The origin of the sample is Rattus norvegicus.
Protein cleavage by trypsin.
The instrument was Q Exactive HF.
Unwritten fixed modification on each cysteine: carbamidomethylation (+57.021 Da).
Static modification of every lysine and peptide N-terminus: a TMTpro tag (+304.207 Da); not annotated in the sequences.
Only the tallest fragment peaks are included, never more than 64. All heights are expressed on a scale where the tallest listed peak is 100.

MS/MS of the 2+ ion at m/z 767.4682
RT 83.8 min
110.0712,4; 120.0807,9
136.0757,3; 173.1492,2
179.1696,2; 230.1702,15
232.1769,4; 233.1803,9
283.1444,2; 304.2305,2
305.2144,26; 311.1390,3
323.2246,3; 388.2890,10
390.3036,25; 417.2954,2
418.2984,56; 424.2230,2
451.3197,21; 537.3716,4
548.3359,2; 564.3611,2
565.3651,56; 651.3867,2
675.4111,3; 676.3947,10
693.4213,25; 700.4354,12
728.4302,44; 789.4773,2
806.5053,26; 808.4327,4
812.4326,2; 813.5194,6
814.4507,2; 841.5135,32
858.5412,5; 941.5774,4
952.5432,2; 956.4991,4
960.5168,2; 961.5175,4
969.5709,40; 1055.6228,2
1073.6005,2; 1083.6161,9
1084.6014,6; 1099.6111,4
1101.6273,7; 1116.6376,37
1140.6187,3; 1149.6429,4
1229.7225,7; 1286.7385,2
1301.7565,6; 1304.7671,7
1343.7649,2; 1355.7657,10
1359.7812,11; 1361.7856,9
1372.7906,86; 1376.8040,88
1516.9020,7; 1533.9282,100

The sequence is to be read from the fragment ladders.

The 2+ precursor at m/z 767.4682 corresponds to a neutral mass of 1532.922 Da.

For the y series, read from the C-terminus and start from water plus a proton (19.018):
y1 451.3197: +432.3019 = K(+304.21)
y3 693.4213: +242.1016 = perhaps N + Q (order unknown)
y4 806.5053: +113.0840 = L/I
y6 1116.6376: +310.1323 = perhaps F + Y (order unknown)
Gap from the last y ion to MH+: 417.29 = L/I with the terminal +304.21

Take a proton (1.007) as the start and read the b series from the N-terminus:
b1 418.2984: +417.2911 = L/I with the terminal +304.21
b2 565.3651: +147.0667 = F
b3 728.4302: +163.0651 = Y
b4 841.5135: +113.0833 = L/I
b5 969.5709: +128.0574 = Q
b6 1083.6161: +114.0452 = N
MH+ less water exceeds the last b ion by 432.30, corresponding to K(+304.21)

The spectrum is assigned to IFYLQNK, calculated mass 1532.921 Da. Caveat: nothing in these steps tells L from I.

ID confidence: 99%
Labelled peaks: imm. F 120.08 | imm. Y 136.08 | internal-FY-CO 283.14 | intact tag 305.21 | internal-FY 311.14 | a1 390.30 | b1 418.30 | internal-FYL 424.22 | y1 451.32 | a2 537.37 | y2-NH3 548.34 | b2 565.37 | y3-H2O 675.41 | y3-NH3 676.39 | y3 693.42 | a3 700.44 | b3 728.43 | y4-NH3 789.48 | y4 806.51 | a4 813.52 | b4 841.51 | a5 941.58 | b5-NH3 952.54 | b5 969.57 | a6 1055.62 | b6 1083.62 | y6-NH3 1099.61 | y6 1116.64 | precursor 1533.93